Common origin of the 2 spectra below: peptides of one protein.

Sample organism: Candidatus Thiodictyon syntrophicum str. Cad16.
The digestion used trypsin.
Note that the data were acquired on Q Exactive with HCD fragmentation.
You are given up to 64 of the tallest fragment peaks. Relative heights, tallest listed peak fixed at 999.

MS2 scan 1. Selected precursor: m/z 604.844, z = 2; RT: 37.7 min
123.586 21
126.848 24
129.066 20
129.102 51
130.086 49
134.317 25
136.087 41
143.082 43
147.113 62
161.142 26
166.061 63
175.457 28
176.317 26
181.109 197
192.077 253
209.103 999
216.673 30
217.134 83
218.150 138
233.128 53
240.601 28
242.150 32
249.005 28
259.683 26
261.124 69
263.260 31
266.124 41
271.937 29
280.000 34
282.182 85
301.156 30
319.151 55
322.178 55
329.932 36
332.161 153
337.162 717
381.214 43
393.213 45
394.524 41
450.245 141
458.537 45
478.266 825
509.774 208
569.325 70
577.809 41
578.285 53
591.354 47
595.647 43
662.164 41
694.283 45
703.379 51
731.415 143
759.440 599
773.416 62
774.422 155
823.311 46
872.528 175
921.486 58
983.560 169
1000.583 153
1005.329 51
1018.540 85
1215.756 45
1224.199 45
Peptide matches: {"AHQLPALPYAK": "99%"}
Marked peaks:
- y1-H2O+, 129.102
- y1-NH3+, 130.086
- y1+, 147.113
- a2+, 181.109
- b2+, 209.103
- y2+, 218.150
- internal-PY-CO, 233.128
- internal-QL, 242.150
- internal-PY, 261.124
- internal-HQ, 266.124
- internal-LPA, 282.182
- b6-NH3++, 301.156
- b3-H2O+, 319.151
- internal-PYA, 332.161
- b3+, 337.162
- y3+, 381.214
- b4+, 450.245
- y4+, 478.266
- y10++, 569.325
- y5+, 591.354
- b7+, 731.415
- y7+, 759.440
- y8+, 872.528
- y9-NH3+, 983.560
- y9+, 1000.583

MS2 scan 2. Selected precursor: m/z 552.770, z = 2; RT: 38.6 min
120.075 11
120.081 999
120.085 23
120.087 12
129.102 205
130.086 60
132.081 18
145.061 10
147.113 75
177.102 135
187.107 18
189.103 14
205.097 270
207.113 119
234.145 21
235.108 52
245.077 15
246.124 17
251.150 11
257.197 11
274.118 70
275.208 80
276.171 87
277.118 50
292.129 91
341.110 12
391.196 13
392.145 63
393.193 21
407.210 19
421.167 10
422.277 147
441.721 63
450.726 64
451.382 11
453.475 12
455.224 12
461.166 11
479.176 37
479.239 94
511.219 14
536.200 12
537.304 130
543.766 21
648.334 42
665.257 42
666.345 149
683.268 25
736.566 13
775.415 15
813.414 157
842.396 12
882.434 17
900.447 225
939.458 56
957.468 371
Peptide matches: {"FGSFEDFKK": "99%"}
Marked peaks:
- Imm-F, 120.081
- y1-H2O+, 129.102
- y1-NH3+, 130.086
- internal-GS, 145.061
- y1+, 147.113
- a2+, 177.102
- b2+, 205.097
- internal-SF-CO, 207.113
- internal-SF, 235.108
- internal-ED, 245.077
- y2-H2O+, 257.197
- b3-H2O+, 274.118
- y2+, 275.208
- internal-FK, 276.171
- internal-FE, 277.118
- b3+, 292.129
- internal-DFK, 391.196
- internal-FED, 392.145
- y6++, 407.210
- y3+, 422.277
- y7-H2O++, 441.721
- y7++, 450.726
- internal-SFED, 479.176
- y8++, 479.239
- y4+, 537.304
- precursor-H2O++, 543.766
- y5-H2O+, 648.334
- b6-H2O+, 665.257
- y5+, 666.345
- b6+, 683.268
- y6+, 813.414
- y7-H2O+, 882.434
- y7+, 900.447
- y8-H2O+, 939.458
- y8+, 957.468

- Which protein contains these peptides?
  Superoxide dismutase (THSYN_22720, A0A2K8UD25).

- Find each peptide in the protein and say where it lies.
  AHQLPALPYAK (2-12), FGSFEDFKK (101-109).

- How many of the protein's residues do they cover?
  10% (20 of 193 residues).